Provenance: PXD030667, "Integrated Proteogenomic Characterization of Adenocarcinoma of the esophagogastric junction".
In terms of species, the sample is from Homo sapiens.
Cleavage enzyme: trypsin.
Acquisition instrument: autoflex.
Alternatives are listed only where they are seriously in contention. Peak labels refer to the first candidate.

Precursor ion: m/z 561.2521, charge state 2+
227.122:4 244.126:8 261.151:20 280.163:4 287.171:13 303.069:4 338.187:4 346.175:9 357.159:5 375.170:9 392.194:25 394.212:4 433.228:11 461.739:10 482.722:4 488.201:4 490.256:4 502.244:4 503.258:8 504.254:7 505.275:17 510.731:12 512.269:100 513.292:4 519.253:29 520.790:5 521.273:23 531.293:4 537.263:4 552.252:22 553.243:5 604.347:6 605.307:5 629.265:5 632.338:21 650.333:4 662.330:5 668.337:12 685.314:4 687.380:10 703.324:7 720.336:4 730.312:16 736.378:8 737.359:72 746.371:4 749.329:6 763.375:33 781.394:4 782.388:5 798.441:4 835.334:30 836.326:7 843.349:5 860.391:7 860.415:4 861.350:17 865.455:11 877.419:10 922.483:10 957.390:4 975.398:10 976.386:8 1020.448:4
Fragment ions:
- y2-NH3, 244.126
- y2, 261.151
- b3, 287.171
- y3-NH3, 375.170
- y3, 392.194
- y7-H3PO4^2+, 433.228
- y8-H3PO4^2+, 461.739
- b8^2+, 488.201
- y4, 505.275
- y8^2+, 510.731
- prec-H3PO4^2+, 512.269
- b5-H3PO4, 519.253
- prec-H2O^2+, 552.252
- b6-H3PO4, 632.338
- y5, 668.337
- b6, 730.312
- y6-H3PO4, 737.359
- b7-H3PO4, 763.375
- y6, 835.334
- b7-H2O, 843.349
- b7, 861.350
- y7-H3PO4, 865.455
- b8-H3PO4, 877.419
- y8-H3PO4, 922.483
- b8-H2O, 957.390
- b8, 975.398
- y8, 1020.448
Assignment: TGKS[+79.9663]YLMNK
Estimated probability: 99%
Chemical formula: C45H77N12O17PS | Monoisotopic mass: 1120.4988 Da | Precursor mass error: -8.2 ppm | Explained intensity: 71% | Observed mass: 1120.490 Da